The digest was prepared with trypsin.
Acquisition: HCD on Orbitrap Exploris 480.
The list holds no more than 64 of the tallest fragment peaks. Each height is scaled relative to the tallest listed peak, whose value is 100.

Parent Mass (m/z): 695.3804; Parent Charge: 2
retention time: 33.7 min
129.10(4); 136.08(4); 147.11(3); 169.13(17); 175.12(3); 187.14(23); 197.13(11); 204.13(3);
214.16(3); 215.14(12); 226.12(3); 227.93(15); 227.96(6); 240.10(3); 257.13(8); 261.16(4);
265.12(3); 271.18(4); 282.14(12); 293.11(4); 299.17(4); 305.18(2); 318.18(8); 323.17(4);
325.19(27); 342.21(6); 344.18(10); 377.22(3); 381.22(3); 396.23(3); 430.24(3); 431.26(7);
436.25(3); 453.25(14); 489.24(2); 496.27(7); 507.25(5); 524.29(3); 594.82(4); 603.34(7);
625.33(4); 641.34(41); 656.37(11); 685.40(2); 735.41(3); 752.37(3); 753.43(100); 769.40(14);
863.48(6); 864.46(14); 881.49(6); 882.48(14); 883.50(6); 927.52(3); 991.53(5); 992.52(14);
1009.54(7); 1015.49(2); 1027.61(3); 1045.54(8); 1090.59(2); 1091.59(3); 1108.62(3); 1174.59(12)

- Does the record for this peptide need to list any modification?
  Yes, modified as follows: acetylation on the N-terminus.

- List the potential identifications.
  (ac)-AAPVQQPPQLGGGK
Confidence in the match: confident, 99%

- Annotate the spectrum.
  m/z 129.10: y1-H2O
m/z 147.11: y1
m/z 204.13: y2
m/z 261.16: y3
m/z 282.14: b3
m/z 299.17: QLG internal
m/z 318.18: y4
m/z 323.17: QPP internal
m/z 325.19: PVQ internal
m/z 377.22: y8²⁺
m/z 381.22: b4
m/z 396.23: APVQ internal
m/z 431.26: y5
m/z 436.25: PPQL internal
m/z 453.25: PVQQ internal
m/z 594.82: y12-NH3²⁺
m/z 603.34: y12²⁺
m/z 656.37: y7
m/z 753.43: y8
m/z 864.46: y9-NH3
m/z 881.49: y9
m/z 992.52: y10-NH3
m/z 1009.54: y10
m/z 1091.59: y11-NH3
m/z 1108.62: y11
Probably mixed in: TIEYLQPNPASR/2 at m/z 694.86, with y1 175.12, b2 215.14, b3 344.18, y4 430.24, b4 507.25, y6 641.34, y7 769.40, y8 882.48, y10 1174.59